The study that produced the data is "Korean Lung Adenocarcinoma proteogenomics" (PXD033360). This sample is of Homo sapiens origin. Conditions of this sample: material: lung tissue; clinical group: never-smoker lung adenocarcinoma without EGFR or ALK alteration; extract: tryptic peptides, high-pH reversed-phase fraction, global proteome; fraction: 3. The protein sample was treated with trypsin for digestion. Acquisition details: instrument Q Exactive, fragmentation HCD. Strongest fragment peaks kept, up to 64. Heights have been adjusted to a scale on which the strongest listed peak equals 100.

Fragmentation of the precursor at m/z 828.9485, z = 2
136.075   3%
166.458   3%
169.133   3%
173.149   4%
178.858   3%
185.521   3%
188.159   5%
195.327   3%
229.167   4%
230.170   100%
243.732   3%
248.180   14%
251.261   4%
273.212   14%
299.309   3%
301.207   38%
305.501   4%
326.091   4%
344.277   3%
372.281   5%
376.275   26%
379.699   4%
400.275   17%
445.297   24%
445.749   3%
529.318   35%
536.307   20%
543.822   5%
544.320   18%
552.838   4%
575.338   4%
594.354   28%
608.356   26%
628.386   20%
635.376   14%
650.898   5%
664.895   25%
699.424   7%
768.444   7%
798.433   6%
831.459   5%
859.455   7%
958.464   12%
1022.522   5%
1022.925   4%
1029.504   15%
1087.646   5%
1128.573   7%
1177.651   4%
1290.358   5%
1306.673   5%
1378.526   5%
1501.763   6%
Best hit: [TMT6plex]-AVEVAC[Carbamidomethyl]YVC[Carbamidomethyl]K[TMT6plex] (confident, 99%)
Calculated mass: 1655.8781 Da
Share of listed intensity explained: 59%
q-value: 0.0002
Observed mass: 1655.882 Da
Order taken from the database: none
Peak labels:
ion	m/z
cleaved tag	230.170
b1	301.207
b3	529.318
y1	376.275
y2	536.307
b4	628.386
b2	400.275
y6	1029.504
y3	635.376
a1	273.212
y5	958.464
b5	699.424
b6	859.455
y7	1128.573
y4	798.433
a2	372.281
b7	1022.522
a6	831.459
immonium Y	136.075